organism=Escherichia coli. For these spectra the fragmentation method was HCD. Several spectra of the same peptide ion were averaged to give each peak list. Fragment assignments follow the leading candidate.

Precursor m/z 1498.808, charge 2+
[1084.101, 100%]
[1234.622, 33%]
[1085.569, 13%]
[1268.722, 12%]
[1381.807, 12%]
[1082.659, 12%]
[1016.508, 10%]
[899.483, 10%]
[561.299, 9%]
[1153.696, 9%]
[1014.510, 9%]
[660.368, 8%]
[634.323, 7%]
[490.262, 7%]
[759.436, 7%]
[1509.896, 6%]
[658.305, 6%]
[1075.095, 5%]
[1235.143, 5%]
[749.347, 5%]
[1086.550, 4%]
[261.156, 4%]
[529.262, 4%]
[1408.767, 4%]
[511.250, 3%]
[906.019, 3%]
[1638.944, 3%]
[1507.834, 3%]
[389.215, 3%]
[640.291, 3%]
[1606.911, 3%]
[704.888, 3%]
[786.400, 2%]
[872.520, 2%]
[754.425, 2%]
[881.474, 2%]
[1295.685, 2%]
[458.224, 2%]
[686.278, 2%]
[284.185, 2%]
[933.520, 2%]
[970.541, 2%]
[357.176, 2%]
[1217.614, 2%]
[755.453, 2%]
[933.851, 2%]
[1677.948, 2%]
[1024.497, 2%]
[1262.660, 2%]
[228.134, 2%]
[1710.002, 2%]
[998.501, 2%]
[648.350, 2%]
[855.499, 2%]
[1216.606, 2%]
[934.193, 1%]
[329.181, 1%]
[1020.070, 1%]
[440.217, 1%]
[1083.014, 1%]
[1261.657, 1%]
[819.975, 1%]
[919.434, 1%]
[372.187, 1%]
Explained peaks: 261.156: y3 +GGK, 389.215: y4 +Q, 490.262: y5 +T, 561.299: y6 +A, 660.368: y7 +V, 759.436: y8 +V, 872.520: y9 +I, 1082.659: y11 +PL, 1153.696: y12 +A, 1268.722: y13 +D, 1381.807: y14 +L, 1509.896: y15 +K, 755.453: y15++, 1638.944: y16 +E, 819.975: y16++, 855.499: y17++ +A, 906.019: y18++ +T, 970.541: y19++ +E, 1020.070: y20++ +V, 1084.101: y22++ +GA, 372.187: y4-NH3, 1075.095: y22-H2O++, 228.134: internal GAV, 329.181: internal AEK, 357.176: internal GAVE
What it could be:
1) ITEAVC[+57.0215]RGAVETAEKLDAPLIVVATQGGK (prob. 99%)
Mods: carbamidomethylation on C6
Calculated monoisotopic mass: 2995.6012 Da
Matched intensity: 57%
Bonds covered: 18 of 28
From protein: Pyruvate kinase I (pykF, P0AD61)
Location: 354-382
Order not shown by the fragments: I1-R7, G8-A9, P19-L20, G27-K29